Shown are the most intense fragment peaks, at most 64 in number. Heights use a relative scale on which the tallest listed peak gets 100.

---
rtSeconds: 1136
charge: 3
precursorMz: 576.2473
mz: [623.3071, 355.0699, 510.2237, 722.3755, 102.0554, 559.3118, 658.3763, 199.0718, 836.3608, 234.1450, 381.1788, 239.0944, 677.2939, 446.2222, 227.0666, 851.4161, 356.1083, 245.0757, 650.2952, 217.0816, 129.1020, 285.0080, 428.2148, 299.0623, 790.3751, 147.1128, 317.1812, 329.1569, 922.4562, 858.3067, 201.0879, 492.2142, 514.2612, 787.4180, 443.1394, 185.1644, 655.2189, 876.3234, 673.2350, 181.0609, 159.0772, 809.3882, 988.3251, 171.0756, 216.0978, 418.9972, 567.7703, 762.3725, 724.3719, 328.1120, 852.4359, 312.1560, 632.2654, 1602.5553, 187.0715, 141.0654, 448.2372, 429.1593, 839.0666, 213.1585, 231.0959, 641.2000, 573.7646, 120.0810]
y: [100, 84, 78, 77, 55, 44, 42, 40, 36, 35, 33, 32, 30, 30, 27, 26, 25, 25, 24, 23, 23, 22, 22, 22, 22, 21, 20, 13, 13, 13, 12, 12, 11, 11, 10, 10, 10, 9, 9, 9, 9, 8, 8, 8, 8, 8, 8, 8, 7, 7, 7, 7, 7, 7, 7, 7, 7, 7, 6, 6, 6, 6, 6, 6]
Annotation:
m/z 623.3071: y5+
m/z 510.2237: y4+
m/z 722.3755: y6+
m/z 102.0554: a1+
m/z 559.3118: y5-CH4SO+
m/z 658.3763: y6-CH4SO+
m/z 234.1450: y2+
m/z 381.1788: y3+
m/z 446.2222: y4-CH4SO+
m/z 227.0666: b2-H2O+
m/z 851.4161: y7+
m/z 356.1083: b3-H2O+
m/z 245.0757: b2+
m/z 217.0816: a2+
m/z 129.1020: y1-H2O+
m/z 147.1128: y1+
m/z 317.1812: y3-CH4SO+
m/z 922.4562: y8+
m/z 858.3067: b8-H2O+
m/z 201.0879: AE internal
m/z 492.2142: y4-H2O+
m/z 787.4180: y7-CH4SO+
m/z 443.1394: b4-H2O+
m/z 185.1644: VI-CO internal
m/z 876.3234: b8+
m/z 673.2350: b6-H2O+
m/z 216.0978: TN internal
m/z 312.1560: y5++
m/z 213.1585: VI internal
m/z 231.0959: ET internal
Assignment: EDESETNAEVIEM(+15.99)SK
Confidence: 0.99
Calculated monoisotopic mass: 1725.7251 Da
Intensity explained: 61%
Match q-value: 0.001
Protein match: PTS system, glucose-specific IIBC component (ptsG-BC, Q183A0)
Protein's organism: Clostridioides difficile
Measured neutral mass: 1725.720 Da

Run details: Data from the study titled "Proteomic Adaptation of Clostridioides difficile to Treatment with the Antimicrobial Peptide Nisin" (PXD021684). Sample species: Clostridioides difficile 630. Sample conditions: strain: 630Δerm; genotype: wild type; material: cells; medium: brain heart infusion; treatment: none (control, before nisin); time: 0 min; extract: membrane fraction; method: Q Exactive, top10 DDA. Digestion: trypsin. Frag. method: HCD.